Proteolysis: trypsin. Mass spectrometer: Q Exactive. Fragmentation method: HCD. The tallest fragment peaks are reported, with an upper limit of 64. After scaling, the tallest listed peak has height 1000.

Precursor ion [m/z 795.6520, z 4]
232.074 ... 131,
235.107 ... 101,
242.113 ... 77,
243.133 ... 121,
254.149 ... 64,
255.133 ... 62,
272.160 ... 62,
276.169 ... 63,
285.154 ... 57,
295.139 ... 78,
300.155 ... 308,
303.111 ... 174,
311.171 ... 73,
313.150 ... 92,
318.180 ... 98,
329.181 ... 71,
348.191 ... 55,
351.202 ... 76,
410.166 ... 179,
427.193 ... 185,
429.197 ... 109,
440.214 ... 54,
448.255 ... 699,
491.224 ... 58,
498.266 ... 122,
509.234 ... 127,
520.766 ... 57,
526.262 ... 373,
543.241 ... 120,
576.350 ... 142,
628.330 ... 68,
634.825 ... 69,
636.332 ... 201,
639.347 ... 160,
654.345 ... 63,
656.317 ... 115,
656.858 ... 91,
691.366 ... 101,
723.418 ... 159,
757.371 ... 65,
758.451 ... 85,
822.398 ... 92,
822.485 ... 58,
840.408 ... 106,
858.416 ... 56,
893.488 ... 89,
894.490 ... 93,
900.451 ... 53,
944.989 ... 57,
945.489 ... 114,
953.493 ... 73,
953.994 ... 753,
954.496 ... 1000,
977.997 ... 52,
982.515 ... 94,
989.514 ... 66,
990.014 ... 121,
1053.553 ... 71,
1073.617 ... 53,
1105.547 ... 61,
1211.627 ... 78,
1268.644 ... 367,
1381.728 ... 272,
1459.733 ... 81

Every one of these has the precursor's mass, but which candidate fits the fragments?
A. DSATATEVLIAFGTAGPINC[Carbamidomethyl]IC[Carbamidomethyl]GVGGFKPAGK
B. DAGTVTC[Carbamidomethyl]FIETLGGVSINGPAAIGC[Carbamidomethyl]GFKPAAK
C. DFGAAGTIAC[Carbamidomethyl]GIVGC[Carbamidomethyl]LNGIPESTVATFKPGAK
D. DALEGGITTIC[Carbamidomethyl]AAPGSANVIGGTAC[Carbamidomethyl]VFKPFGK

Select D (DALEGGITTIC[Carbamidomethyl]AAPGSANVIGGTAC[Carbamidomethyl]VFKPFGK). The b and y ion matches total 0 for A, 0 for B, 2 for C and 20 for D.

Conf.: firm, 99%
Fragment ions: [(232.074, "internal-C[Carbamidomethyl]A"), (242.113, "internal-PGS"), (243.133, "internal-LE"), (272.160, "a3"), (276.169, "internal-FK"), (285.154, "internal-ANV"), (300.155, "b3"), (303.111, "internal-C[Carbamidomethyl]AA"), (313.150, "internal-APGS"), (329.181, "internal-GGIT"), (351.202, "y3"), (427.193, "internal-PGSAN"), (429.197, "b4"), (448.255, "y4"), (526.262, "internal-PGSANV"), (543.241, "b6"), (576.350, "y5"), (634.825, "y12++"), (636.332, "y19+++"), (691.366, "y13++"), (723.418, "y6"), (757.371, "b8"), (822.485, "y7"), (840.408, "b9-H2O"), (858.416, "b9"), (944.989, "y19-H2O++"), (945.489, "y19-NH3++"), (953.493, "b10-H2O"), (953.994, "y19++"), (954.496, "y19++ isotope"), (982.515, "y8"), (989.514, "y20++"), (990.014, "y20++ isotope"), (1053.553, "y9"), (1211.627, "y11"), (1268.644, "y12"), (1381.728, "y13")]